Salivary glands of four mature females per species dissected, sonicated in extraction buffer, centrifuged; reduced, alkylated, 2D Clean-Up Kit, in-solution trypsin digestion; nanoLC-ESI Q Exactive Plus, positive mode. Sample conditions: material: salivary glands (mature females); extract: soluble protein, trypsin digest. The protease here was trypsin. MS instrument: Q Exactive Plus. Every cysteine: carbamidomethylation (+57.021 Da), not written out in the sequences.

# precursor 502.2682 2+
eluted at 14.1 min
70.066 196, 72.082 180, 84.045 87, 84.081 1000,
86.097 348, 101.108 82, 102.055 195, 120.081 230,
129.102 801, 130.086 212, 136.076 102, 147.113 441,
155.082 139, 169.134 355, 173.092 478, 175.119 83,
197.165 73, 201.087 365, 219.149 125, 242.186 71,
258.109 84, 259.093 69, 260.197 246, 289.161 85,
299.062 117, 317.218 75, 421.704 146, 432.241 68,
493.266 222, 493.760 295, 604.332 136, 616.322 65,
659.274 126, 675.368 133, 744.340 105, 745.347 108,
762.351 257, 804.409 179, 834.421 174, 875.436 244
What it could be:
1) KLDEEEIK (very high)
Chemical formula: C43H74N10O17
Monoisotopic mass: 1002.5233 Da
Precursor mass error: -1.5 ppm
Explained intensity: 54%
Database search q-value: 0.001
Precursor neutral mass: 1002.522 Da
Order not shown by the fragments: D3-E6
Labelled peaks:
70.066 196 unassigned, 72.082 180 unassigned, 84.045 87 immonium E-18, 84.081 1000 immonium K-17,
86.097 348 immonium L/I, 101.108 82 a1, 102.055 195 immonium E, 120.081 230 unassigned,
129.102 801 y1-18, 130.086 212 y1-17, 136.076 102 unassigned, 147.113 441 y1,
155.082 139 unassigned, 169.134 355 unassigned, 173.092 478 unassigned, 175.119 83 unassigned,
197.165 73 unassigned, 201.087 365 unassigned, 219.149 125 unassigned, 242.186 71 b2,
258.109 84 unassigned, 259.093 69 unassigned, 260.197 246 y2, 289.161 85 unassigned,
299.062 117 unassigned, 317.218 75 unassigned, 421.704 146 unassigned, 432.241 68 unassigned,
493.266 222 precursor-18^2+, 493.760 295 precursor-17^2+, 604.332 136 unassigned, 616.322 65 unassigned,
659.274 126 unassigned, 675.368 133 unassigned, 744.340 105 b6, 745.347 108 unassigned,
762.351 257 y6, 804.409 179 unassigned, 834.421 174 unassigned, 875.436 244 y7